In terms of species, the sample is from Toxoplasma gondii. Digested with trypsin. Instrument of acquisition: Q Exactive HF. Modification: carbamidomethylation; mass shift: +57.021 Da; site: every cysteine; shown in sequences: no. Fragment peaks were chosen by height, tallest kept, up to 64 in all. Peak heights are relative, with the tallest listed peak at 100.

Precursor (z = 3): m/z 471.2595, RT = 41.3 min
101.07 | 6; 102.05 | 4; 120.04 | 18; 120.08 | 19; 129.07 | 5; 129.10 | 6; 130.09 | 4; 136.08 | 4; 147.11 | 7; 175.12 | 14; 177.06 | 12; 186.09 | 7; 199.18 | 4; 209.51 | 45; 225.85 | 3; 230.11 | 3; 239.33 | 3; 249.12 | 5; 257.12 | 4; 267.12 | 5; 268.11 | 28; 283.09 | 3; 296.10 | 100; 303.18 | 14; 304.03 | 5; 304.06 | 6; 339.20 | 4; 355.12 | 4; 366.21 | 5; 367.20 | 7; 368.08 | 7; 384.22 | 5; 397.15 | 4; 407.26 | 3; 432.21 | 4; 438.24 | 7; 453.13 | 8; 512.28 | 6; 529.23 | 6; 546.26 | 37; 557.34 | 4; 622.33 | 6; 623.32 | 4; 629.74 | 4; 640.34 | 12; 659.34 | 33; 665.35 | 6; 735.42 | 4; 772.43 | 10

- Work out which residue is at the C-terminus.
  It is arginine (R).

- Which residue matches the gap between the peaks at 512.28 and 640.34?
  With a residue mass of 128.06, glutamine (Q) matches the gap of 128.06.

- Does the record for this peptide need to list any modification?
  No, none to report.

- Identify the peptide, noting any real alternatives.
  QAALAGQILNEQR - 99%

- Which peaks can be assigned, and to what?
  a1 101.07, Imm-E 102.05, y1 175.12, int AGQ 257.12, y2 303.18, b4-H2O 366.21, b4-NH3 367.20, b4 384.22, y3 432.21, b5-NH3 438.24, b6 512.28, y4-NH3 529.23, y4 546.26, b7-H2O 622.33, b7 640.34, y5 659.34, b8-H2O 735.42, y6 772.43

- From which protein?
  Toxofilin (TGME49_214080, S8G4J8), residues 184 to 196.